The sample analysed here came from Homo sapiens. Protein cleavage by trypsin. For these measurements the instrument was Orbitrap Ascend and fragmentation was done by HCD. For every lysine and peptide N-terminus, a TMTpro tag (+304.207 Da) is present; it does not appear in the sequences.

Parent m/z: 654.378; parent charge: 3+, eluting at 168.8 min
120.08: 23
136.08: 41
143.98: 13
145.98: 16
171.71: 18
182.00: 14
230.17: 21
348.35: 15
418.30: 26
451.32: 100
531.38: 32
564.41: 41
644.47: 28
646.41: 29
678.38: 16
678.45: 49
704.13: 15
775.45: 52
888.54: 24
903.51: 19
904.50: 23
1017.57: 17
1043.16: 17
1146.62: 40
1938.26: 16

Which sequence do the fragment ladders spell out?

Precursor (3+) at m/z 654.378: neutral mass 1960.112 Da.

y-ion series, C-terminus onward, starting at 19.018 (water plus a proton):
y1 451.32: +432.30 = K(+304.21)
y2 564.41: +113.09 = L/I
y3 678.45: +114.04 = N
How far from the last y ion to MH+? 1282.67 = an unread stretch

Series: b; read from: N-terminus; start: a proton (1.007):
b1 418.30: +417.29 = L/I with the terminal +304.21
b2 531.38: +113.08 = L/I
b3 646.41: +115.03 = D
b4 775.45: +129.04 = E
b5 888.54: +113.09 = L/I
b6 1017.57: +129.03 = E
b7 1146.62: +129.05 = E

Joining the ladders at b 1146.62 and y 678.45: 137.06 = H

Sequence matched: ILDEIEEHNIK (theoretical mass 1960.113 Da). The ladders do not distinguish L from I.

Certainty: 99%
Fragment annotation: 451.32 y1 | 775.45 b4 | 678.45 y3 | 564.41 y2 | 1146.62 b7 | 531.38 b2 | 646.41 b3 | 418.30 b1 | 888.54 b5 | 1017.57 b6